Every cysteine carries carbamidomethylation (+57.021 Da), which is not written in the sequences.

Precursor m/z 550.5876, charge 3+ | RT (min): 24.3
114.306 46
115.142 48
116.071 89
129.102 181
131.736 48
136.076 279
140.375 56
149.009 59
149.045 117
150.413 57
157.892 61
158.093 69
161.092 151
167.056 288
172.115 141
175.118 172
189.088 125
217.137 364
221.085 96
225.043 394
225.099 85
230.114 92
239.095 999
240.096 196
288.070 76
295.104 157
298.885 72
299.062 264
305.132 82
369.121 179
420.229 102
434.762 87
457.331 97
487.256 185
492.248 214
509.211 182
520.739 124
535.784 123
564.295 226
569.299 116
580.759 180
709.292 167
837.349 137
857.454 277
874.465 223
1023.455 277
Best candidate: TSTSLHSVQAESCSR, near certain
Mass error: -4.0 ppm
Bonds covered: 7 of 14
Source protein: Transient receptor potential cation channel subfamily M member 7 (Trpm7, Q923J1)
Location: 1485-1499
Precursor neutral mass: 1648.741 Da
Residues the ladder does not order: T1-S2, T3-L5, S7-V8, A10-E11, S12-S14
Peak assignments:
158.093 → y1-NH3
161.092 → a2
175.118 → y1
189.088 → b2
509.211 → y4
580.759 → y10^2
709.292 → y6
837.349 → y7
1023.455 → y9

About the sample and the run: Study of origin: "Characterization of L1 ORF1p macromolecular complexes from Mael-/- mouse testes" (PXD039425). The sample was sourced from Mus musculus. Sample details: strain: C57BL/6; material: testis extract; genotype: Mael knockout; time: 3 months of age; treatment: anti-ORF1p immunoprecipitation; extract: 300 mM KCl wash; rnase treatment: none. The proteins underwent trypsin digestion. MS instrument: Q Exactive | fragmentation: HCD.